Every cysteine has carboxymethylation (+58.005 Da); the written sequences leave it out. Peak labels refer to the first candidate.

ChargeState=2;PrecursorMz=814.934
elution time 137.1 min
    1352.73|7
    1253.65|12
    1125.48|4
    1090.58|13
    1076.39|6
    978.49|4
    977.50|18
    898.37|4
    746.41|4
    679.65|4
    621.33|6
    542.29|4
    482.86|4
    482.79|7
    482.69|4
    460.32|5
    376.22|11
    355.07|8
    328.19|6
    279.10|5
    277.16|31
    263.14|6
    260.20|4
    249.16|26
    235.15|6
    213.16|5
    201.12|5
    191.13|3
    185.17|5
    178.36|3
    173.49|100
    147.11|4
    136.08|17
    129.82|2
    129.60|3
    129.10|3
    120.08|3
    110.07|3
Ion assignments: 147.11: y1 | 260.20: y2 | 460.32: y4 | 621.33: y5 | 977.50: y8 | 1090.58: y9 | 1253.65: y10 | 1352.73: y11 | 277.16: b2 | 376.22: b3 | 129.10: y1-H2O | 249.16: a2 | 185.17: int VL-CO | 201.12: int TV | 213.16: int VL | 235.15: int YV-CO | 263.14: int YV | 136.08: imm Y
Sequence: LYVYINELCTVLK, 0.99
Modified residues: only the fixed ones
Share of listed intensity explained: 51%
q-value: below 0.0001
Protein's organism: Homo sapiens

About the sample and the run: Biological source: Homo sapiens. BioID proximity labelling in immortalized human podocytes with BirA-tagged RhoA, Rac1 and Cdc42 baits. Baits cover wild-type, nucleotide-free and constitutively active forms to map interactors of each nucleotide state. The sample: material: immortalized podocytes, streptavidin pulldown; treatment: BioID bait Cdc42; genotype: wild type. The proteins were cleaved with trypsin. What were the spectra measured on? Orbitrap Fusion.